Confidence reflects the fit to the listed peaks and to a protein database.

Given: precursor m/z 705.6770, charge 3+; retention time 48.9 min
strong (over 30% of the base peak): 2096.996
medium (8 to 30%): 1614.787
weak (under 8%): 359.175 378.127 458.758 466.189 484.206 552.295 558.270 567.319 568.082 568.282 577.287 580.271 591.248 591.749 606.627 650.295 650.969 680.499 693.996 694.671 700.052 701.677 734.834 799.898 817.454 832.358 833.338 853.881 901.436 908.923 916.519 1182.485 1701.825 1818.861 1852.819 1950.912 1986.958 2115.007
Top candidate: QGIDSPHDYGEVLHTGYVK (0.90)
Theoretical neutral mass: 2114.0069 Da; Precursor error: +1.1 ppm; Intensity explained: 39%; Bonds covered: 8 of 18; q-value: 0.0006; Neutral mass: 2114.009 Da; Order not shown by the fragments: G2-I3, P6-E11, L13-H14, T15-G16, Y17-K19
Labelled peaks: 567.32 = y5, 817.45 = y7, 916.52 = y8, 458.76 = y8²⁺, 1614.79 = y14, 1701.83 = y15, 908.92 = y16²⁺, 1986.96 = y18, 853.88 = b16²⁺, 484.21 = b5-NH3, 580.27 = b6-H2O, 359.18 = b7-H2O²⁺, 832.36 = b8-H2O, 833.34 = b8-NH3, 1182.49 = b11-NH3, 591.25 = b11-H2O²⁺, 591.75 = b11-NH3²⁺, 1852.82 = b17-NH3, 1950.91 = b18-H2O, 2115.01 = p

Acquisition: The material is from Flavobacterium johnsoniae. Sample details: medium: CYE medium. The protease used was trypsin. Note that the instrument was timsTOF Pro.